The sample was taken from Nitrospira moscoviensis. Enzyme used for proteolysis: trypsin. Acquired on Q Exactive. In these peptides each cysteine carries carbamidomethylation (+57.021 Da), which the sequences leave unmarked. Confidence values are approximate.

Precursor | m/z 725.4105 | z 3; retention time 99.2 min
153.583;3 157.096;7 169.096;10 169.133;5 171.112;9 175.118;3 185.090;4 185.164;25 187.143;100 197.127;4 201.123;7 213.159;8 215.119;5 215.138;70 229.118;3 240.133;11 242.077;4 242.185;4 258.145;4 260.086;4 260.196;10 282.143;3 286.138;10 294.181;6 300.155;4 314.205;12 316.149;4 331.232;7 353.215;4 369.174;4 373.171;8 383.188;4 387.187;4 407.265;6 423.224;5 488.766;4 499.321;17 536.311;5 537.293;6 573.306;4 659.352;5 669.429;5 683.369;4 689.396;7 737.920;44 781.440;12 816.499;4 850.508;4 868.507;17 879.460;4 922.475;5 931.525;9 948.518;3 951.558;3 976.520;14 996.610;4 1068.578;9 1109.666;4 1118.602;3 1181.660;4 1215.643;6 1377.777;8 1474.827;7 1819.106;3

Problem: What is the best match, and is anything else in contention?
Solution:
1) TLVADLSPPVLHDFGLPAALK [99%]

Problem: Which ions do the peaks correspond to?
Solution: y2 at 260.196, y3 at 331.232, y5 at 499.321, y7 at 669.429, y8 at 816.499, y9 at 931.525, y10 at 1068.578, y11 at 1181.660, y13 at 1377.777, y13++ at 689.396, y14 at 1474.827, y14++ at 737.920, y15++ at 781.440, b2 at 215.138, b3 at 314.205, y2-H2O at 242.185, b2-H2O at 197.127, a2 at 187.143, internal SP-CO at 157.096, internal PA at 169.096, internal VA at 171.112, internal SP at 185.090, internal LV-CO at 185.164, internal LS at 201.123, internal LV at 213.159, internal DL at 229.118, internal PAA at 240.133, internal SPP at 282.143, internal VAD at 286.138, internal PPV at 294.181, internal ADL at 300.155, internal DLS at 316.149, internal LPAA at 353.215, internal ADLS at 387.187, internal PPVL at 407.265, internal PPVLHD at 659.352

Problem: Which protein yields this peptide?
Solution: Putative Histidine kinase family (NITMOv2_2701, A0A0K2GER9), residues 351 to 371.

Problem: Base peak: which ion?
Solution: At m/z 187.143: a2, corresponding to the first 2 residues (TL), charge 1+, minus CO.